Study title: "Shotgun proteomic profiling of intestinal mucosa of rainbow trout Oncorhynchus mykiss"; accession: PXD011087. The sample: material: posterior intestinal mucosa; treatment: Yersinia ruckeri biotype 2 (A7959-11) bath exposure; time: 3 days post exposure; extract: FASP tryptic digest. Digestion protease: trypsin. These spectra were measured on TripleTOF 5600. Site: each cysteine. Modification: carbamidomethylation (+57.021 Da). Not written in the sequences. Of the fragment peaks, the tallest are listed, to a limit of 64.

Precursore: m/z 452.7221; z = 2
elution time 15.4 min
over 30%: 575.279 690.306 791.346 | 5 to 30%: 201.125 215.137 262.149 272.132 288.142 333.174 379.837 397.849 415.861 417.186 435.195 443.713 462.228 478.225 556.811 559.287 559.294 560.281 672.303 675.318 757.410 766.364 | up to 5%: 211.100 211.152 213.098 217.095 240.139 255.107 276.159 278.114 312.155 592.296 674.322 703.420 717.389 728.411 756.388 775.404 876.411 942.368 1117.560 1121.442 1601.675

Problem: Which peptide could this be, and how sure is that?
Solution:
1) ITDPSESR | 99%

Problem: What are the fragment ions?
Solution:
215.137 → b(2)
262.149 → y(2)
288.142 → y(5)^2
312.155 → b(3)-H2O
443.713 → prec-H2O^2
478.225 → y(4)
575.279 → y(5)
672.303 → y(6)-H2O
690.306 → y(6)
791.346 → y(7)

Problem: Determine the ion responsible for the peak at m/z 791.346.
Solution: The identity of the m/z 791.346 peak is y(7): the last 7 residues (TDPSESR), charge 1+.

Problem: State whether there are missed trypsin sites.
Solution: None were missed.

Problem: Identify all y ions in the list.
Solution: y2, y4, y5, y6 and y7.

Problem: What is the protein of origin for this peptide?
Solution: Si:ch73-12o23.1 (LOC110494869, A0A8K9UK30), residues 214 to 221 (shared; other genes: 1).